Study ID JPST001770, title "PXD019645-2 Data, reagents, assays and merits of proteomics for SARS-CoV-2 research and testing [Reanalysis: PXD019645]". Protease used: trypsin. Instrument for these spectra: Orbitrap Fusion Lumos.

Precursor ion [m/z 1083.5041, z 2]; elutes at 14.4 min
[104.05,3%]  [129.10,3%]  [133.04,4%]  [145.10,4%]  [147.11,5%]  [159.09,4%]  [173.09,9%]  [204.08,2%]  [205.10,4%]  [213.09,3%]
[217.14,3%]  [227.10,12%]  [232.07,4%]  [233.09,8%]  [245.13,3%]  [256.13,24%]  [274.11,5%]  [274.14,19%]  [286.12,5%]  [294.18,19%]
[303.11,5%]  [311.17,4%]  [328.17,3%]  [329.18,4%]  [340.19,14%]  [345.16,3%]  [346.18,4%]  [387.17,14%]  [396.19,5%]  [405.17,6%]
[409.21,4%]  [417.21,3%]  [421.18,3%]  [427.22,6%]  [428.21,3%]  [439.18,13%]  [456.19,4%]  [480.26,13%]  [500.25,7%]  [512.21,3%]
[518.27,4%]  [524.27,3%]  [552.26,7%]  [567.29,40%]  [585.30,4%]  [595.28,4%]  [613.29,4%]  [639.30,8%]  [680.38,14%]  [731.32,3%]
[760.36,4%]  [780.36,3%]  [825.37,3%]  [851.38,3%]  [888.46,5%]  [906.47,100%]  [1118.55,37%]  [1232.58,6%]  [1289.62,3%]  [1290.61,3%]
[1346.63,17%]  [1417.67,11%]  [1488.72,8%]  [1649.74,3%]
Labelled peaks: 104.05 imm(M), 129.10 y1-H2O, 133.04 imm(C(cam)), 145.10 a2, 147.11 y1, 159.09 imm(W), 173.09 b2, 204.08 int C[Carbamidomethyl]A-CO, 205.10 int TM-CO, 213.09 int PD, 217.14 int ML-CO, 227.10 int PE, 232.07 int C[Carbamidomethyl]A, 233.09 int TM, 245.13 int ML, 256.13 b3-H2O, 274.14 b3, 294.18 y2, 303.11 int C[Carbamidomethyl]AA, 328.17 int TML-H2O, 340.19 int PEI, 345.16 int LC[Carbamidomethyl]A, 346.18 int TML, 387.17 b4-H2O, 405.17 b4, 417.21 int ATML, 421.18 int SWF, 427.22 int PEIS, 439.18 int PDPE, 480.26 y3, 500.25 b5-H2O, 518.27 b5, 552.26 int PDPEI, 567.29 y4, 613.29 int PEISW, 639.30 int PDPEIS, 680.38 y5, 731.32 b7-H2O, 888.46 y7-H2O, 906.47 y7, 1118.55 y9, 1232.58 y10, 1289.62 y11, 1346.63 y12, 1417.67 y13, 1488.72 y14
Top candidate: TATMLC[Carbamidomethyl]AAGGNPDPEISWFK (near certain, 99%)
PTMs: carbamidomethylation on C6 | Molecular formula: C95H144N24O30S2 | Calculated mass: 2164.9922 Da | Explained intensity: 88% | Backbone bonds with an ion: 16 of 19 | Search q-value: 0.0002 | Order not shown by the fragments: T1-A2, P12-D13, P14-E15